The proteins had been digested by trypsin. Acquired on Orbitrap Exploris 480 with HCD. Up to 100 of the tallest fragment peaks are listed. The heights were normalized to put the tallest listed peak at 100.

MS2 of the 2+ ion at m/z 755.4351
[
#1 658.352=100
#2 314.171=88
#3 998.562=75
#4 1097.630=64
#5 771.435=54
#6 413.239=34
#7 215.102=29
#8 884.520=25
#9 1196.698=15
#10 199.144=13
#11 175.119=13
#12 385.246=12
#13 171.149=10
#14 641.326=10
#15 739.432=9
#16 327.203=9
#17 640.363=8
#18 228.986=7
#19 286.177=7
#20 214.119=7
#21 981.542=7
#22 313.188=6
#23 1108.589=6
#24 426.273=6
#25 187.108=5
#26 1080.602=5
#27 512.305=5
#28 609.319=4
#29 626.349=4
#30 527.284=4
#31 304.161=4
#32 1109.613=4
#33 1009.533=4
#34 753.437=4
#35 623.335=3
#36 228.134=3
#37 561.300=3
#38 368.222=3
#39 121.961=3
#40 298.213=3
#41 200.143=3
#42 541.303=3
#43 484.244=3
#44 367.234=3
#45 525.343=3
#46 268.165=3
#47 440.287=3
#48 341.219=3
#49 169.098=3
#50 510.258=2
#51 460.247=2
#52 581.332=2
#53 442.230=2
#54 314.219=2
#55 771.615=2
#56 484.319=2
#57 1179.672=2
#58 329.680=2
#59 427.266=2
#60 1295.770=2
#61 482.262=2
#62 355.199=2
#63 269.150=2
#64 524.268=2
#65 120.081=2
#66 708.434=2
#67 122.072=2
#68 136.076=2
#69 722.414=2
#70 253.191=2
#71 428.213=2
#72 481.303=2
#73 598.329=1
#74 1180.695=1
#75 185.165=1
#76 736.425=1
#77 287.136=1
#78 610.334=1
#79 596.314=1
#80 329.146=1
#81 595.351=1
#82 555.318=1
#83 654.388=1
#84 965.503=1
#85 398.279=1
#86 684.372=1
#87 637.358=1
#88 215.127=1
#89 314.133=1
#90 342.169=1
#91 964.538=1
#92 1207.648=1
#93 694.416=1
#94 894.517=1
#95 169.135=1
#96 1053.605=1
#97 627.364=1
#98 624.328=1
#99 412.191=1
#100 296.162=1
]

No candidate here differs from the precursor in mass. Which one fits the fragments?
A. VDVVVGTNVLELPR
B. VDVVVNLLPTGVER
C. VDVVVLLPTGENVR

Choice B (VDVVVNLLPTGVER). Matched b and y ion counts: 9 for A, 17 for B and 9 for C.

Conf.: near certain, 99%
Assignments: 171.15 -> int(VV-CO), 175.12 -> y1, 187.11 -> a2, 199.14 -> int(VV), 214.12 -> int(VN), 215.10 -> b2, 228.13 -> int(NL), 286.18 -> a3, 287.14 -> y2-NH3, 296.16 -> b3-H2O, 298.21 -> int(VVV), 304.16 -> y2, 313.19 -> int(VVN), 314.17 -> b3, 327.20 -> int(VNL), 341.22 -> int(NLL), 355.20 -> int(PTGV), 385.25 -> a4, 413.24 -> b4, 426.27 -> int(VVNL), 440.29 -> int(VNLL), 460.25 -> y4, 512.31 -> b5, 561.30 -> y5, 609.32 -> b6-NH3, 626.35 -> b6, 641.33 -> y6-NH3, 658.35 -> y6, 722.41 -> b7-NH3, 739.43 -> b7, 771.44 -> y7, 884.52 -> y8, 981.54 -> y9-NH3, 998.56 -> y9, 1080.60 -> y10-NH3, 1097.63 -> y10, 1179.67 -> y11-NH3, 1196.70 -> y11, 1295.77 -> y12